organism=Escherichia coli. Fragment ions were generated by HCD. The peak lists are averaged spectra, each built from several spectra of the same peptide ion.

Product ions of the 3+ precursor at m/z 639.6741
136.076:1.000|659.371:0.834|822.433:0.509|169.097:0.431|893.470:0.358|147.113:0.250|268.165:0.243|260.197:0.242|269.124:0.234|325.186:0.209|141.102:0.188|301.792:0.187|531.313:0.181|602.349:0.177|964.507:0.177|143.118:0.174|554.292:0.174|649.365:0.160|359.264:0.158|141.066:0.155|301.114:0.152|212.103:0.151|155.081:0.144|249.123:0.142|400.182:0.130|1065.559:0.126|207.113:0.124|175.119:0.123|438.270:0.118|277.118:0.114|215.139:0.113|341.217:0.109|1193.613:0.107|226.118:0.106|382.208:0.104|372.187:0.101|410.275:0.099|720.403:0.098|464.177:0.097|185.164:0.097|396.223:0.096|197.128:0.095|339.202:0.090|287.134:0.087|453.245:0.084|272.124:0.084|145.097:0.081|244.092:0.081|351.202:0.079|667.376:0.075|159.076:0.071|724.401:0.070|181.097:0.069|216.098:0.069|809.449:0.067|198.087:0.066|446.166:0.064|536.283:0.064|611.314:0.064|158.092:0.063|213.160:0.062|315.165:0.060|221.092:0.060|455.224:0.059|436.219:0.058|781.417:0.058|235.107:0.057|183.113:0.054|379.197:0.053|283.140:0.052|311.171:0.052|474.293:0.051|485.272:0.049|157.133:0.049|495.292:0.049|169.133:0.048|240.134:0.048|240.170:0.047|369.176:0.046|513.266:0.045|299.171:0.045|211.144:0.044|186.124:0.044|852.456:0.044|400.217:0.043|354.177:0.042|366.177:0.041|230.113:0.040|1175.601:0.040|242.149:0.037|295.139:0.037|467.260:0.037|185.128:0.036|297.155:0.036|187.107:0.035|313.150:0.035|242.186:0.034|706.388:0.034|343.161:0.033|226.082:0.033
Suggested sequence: ASQPAVGLGATAAYGAGDVLK (0.99)
Molecular formula: C84H137N23O28
Calculated mass: 1916.0003 Da
Cleavages seen: 18 of 20
Species: Escherichia coli
Marked peaks:
Y immonium: 136.076
y7: 659.371
y8: 822.433
int PA: 169.097
y9: 893.470
y1: 147.113
int PAV: 268.165
y2: 260.197
b3-H2O: 269.124
int PAVG: 325.186
int PA-CO: 141.102
y5: 531.313
y6: 602.349
y10: 964.507
b6: 554.292
y3: 359.264
b2-H2O: 141.066
int GAGD: 301.114
int GAT-H2O: 212.103
y11: 1065.559
int AY-CO: 207.113
int PAVGL: 438.270
int AVGL: 341.217
y13: 1193.613
int QP: 226.118
int VL-CO: 185.164
int QPAV: 396.223
b3: 287.134
int GDV: 272.124
int AGD: 244.092
b2: 159.076
b8: 724.401
int SQ: 216.098
int SQ-H2O: 198.087
b6-H2O: 536.283
b7: 611.314
int VL: 213.160
int ATAA: 315.165
int YG: 221.092
b5: 455.224
b9: 781.417
int AY: 235.107
y4: 474.293
int PAVGLG: 495.292
int GLGA: 299.171
b10: 852.456
b4-H2O: 366.177
int GAT: 230.113
y13-H2O: 1175.601
int LGA: 242.149
int SQP-H2O: 295.139
int QPA: 297.155
int SQP: 313.150
y2-H2O: 242.186
b8-H2O: 706.388
int AGDV: 343.161